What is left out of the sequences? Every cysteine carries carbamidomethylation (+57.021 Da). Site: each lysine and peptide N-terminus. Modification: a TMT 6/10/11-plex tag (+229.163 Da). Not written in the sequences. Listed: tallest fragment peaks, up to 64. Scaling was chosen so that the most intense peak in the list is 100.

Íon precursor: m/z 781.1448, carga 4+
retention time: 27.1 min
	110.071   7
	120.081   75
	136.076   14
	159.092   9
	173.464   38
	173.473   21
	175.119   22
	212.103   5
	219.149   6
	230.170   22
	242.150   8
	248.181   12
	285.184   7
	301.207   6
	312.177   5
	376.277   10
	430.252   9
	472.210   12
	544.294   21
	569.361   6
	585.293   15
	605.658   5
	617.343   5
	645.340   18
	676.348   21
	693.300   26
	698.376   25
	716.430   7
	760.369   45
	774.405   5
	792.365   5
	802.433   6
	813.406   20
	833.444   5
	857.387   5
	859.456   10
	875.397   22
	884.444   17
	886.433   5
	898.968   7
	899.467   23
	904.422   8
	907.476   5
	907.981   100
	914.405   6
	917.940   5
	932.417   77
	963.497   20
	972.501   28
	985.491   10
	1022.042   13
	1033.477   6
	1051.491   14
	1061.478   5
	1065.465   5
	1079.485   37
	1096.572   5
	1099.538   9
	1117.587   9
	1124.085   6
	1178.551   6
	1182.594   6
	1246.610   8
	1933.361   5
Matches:
1. AENTDN[Deamidated]GFVEPNKFNTADIICHR	high, 99%
Share of listed intensity explained: 76%
Bond coverage: 22 of 22
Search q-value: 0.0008
Measured neutral mass: 3120.550 Da
Assignments: H immonium 110.071, F immonium 120.081, y1 175.119, internal PN 212.103, tag ion 230.170, b1 301.207, y2 312.177, b2 430.252, y3 472.210, b3 544.294, internal PNK 569.361, y4 585.293, y13^3 605.658, a4 617.343, b4 645.340, y5 698.376, internal PNKF 716.430, b5 760.369, y11^2 802.433, y6 813.406, b6-H2O 857.387, y12^2 859.456, b6 875.397, y7 884.444, y13-H2O^2 898.968, y13-NH3^2 899.467, a7 904.422, y13^2 907.981, b7-H2O 914.405, b7 932.417, y14-H2O^2 963.497, y14^2 972.501, y8 985.491, y15^2 1022.042, a8 1051.491, b8-H2O 1061.478, b8 1079.485, y9 1099.538, y17^2 1124.085, b9 1178.551, y10 1246.610

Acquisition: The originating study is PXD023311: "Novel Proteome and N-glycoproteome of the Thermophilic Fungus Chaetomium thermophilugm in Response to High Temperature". Species sampled: Thermochaetoides thermophila. Sample conditions: strain: CGMCC 3.17990; material: mycelium; medium: CCM medium; time: 3 days growth; temperature: 30, 50 and 55 °C mixed in one TMT set; fraction: 4. Enzyme: trypsin. MS instrument: Q Exactive Plus | fragmentation: HCD.